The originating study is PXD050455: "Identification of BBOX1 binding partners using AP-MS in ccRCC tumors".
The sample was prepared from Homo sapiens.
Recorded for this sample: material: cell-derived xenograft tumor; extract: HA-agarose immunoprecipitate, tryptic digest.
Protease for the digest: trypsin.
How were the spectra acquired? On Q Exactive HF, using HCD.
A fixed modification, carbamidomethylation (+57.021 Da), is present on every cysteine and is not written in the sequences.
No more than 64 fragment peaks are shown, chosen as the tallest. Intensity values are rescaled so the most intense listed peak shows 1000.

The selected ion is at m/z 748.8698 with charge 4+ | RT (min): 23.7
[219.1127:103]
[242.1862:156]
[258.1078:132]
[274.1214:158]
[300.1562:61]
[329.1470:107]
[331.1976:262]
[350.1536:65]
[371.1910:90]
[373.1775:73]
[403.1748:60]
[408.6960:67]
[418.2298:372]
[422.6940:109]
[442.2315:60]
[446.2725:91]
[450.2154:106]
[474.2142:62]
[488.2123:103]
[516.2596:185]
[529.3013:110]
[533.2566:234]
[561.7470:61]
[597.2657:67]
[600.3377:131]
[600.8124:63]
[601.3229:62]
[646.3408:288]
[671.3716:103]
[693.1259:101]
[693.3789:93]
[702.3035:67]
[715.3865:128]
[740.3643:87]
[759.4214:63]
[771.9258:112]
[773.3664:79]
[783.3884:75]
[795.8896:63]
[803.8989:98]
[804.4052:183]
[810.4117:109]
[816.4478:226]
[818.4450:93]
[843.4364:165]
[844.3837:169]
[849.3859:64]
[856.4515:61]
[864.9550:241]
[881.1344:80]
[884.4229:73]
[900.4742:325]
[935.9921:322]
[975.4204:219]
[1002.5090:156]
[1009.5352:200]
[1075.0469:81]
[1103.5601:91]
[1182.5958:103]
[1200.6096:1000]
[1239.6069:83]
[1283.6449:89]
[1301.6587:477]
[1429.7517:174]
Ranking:
  LCKNPCAMFAAGEIKTPTGEGLLDSPSK [99%]
PTMs: only the fixed ones
Chemical formula: C128H210N34O42S3
Precursor error: -0.1 ppm
From protein: Supervillin (SVIL, O95425)
Position in protein: 1096-1123
Neutral mass: 2991.450 Da
Order taken from the database: L1-C2, K3-N4, P5-A7, G12-E13, G19-E20, P26-K28
Ion assignments: y3 331.1976; y4 418.2298; y5 533.2566; y6 646.3408; y7 759.4214; y8 816.4478; y10 1002.5090; y11 1103.5601; y12 1200.6096; y12++ 600.8124; y13 1301.6587; y14 1429.7517; y14++ 715.3865; y15++ 771.9258; y17++ 864.9550; y18++ 900.4742; y19++ 935.9921; y20++ 1009.5352; y21++ 1075.0469; b2 274.1214; b4 516.2596; b7 844.3837; b7++ 422.6940; b8 975.4204; b8++ 488.2123; b9++ 561.7470; b10++ 597.2657; y12-H2O 1182.5958; y13-H2O 1283.6449; int. FA 219.1127; int. IK 242.1862; int. AGE 258.1078; int. GEI 300.1562; int. AAGE 329.1470; int. AMF 350.1536; int. AGEI 371.1910; int. CKN 403.1748